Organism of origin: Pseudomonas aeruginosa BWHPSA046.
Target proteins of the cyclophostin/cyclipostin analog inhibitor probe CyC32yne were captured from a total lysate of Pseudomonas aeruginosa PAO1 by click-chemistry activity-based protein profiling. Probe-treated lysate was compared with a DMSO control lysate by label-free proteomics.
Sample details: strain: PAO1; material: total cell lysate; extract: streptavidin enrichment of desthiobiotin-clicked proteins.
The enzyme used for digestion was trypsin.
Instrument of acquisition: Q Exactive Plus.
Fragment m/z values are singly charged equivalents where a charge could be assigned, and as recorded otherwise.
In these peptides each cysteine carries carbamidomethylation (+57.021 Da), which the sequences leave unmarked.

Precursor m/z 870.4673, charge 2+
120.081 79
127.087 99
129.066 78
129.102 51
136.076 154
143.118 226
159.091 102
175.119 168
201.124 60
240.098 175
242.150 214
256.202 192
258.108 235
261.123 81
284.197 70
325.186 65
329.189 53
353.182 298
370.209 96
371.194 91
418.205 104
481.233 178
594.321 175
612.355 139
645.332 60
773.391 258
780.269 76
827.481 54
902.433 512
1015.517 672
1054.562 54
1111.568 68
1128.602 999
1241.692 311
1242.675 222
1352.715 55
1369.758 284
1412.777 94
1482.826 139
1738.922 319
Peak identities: [(175.12, "y1"), (240.10, "b2-H2O"), (242.15, "internal QL"), (258.11, "b2"), (353.18, "b3-H2O"), (370.21, "internal QLQ"), (371.19, "b3"), (418.21, "y3"), (594.32, "b5-H2O"), (645.33, "y5"), (773.39, "y6"), (902.43, "y7"), (1015.52, "y8"), (1111.57, "y9-NH3"), (1128.60, "y9"), (1241.69, "y10"), (1352.72, "y11-NH3"), (1482.83, "y12")]
Call: EQLQILLEQNINER
Certainty: 0.99
Not ruled out: none found
Calculated monoisotopic mass: 1738.9214 Da | Bonds covered: 10 of 13 | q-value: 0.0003 | Precursor neutral mass: 1738.920 Da | Order not fixed by the main ion series: E1-Q2, N10-I11, N12-E13